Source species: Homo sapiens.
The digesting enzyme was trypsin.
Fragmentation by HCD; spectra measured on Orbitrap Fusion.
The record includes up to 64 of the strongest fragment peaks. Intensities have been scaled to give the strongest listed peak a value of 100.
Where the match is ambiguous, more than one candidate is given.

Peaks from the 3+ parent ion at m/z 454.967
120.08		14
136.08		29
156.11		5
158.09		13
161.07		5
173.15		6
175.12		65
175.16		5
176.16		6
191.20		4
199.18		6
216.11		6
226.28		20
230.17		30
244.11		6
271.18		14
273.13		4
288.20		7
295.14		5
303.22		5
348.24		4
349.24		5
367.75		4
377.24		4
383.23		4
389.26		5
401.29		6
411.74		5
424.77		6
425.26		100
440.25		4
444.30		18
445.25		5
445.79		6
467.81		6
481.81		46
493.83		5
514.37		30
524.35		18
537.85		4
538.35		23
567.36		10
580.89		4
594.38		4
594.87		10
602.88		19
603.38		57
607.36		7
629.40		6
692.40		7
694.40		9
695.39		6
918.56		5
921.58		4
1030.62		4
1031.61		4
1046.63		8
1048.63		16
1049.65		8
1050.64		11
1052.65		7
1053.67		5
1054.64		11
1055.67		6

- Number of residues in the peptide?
  Its length is 7 residues.

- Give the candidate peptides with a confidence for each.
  {"(tmt)-FK(tmt)DLILR": 0.99}

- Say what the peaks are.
  b3²⁺	425.26
y1	175.12
b4²⁺	481.81
y4	514.37
tag ion	230.17
b5²⁺	538.35
y2-NH3	271.18
imm. F	120.08
y1-NH3	158.09
y2	288.20
y5	629.40
y3	401.29
y6²⁺	493.83
a1	349.24
b1	377.24
b2²⁺	367.75

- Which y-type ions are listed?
  y1, y2, y3, y4, y5 and y6.